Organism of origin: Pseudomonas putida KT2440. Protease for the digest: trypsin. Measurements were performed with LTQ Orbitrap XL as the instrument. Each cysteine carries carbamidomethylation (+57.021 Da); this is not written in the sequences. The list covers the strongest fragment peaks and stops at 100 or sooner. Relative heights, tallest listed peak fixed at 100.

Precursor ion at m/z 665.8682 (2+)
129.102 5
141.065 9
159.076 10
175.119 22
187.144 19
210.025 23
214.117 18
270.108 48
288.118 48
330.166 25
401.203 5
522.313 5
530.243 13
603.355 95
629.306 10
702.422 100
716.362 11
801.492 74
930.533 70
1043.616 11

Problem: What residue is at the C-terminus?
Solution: Arginine, i.e. R.

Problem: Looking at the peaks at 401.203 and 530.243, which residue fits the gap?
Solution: Delta = 129.040; match: glutamate (E) (residue mass 129.043).

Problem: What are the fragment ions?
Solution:
mz,ion
175.12,y1 +R
603.36,y6
702.42,y7 +V
801.49,y8 +V
930.53,y9 +E
1043.62,y10 +L
522.31,y10^2+
159.08,b2 +AS
288.12,b3 +E
401.20,b4 +L
530.24,b5 +E
629.31,b6 +V
141.07,b2-18
270.11,b3-18
330.17,int SEL

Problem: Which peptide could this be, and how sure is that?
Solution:
1. ASELEVVGSVGKR	0.99

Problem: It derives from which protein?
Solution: DNA topoisomerase 4 subunit B (parE, Q88DB2), residues 151 to 163.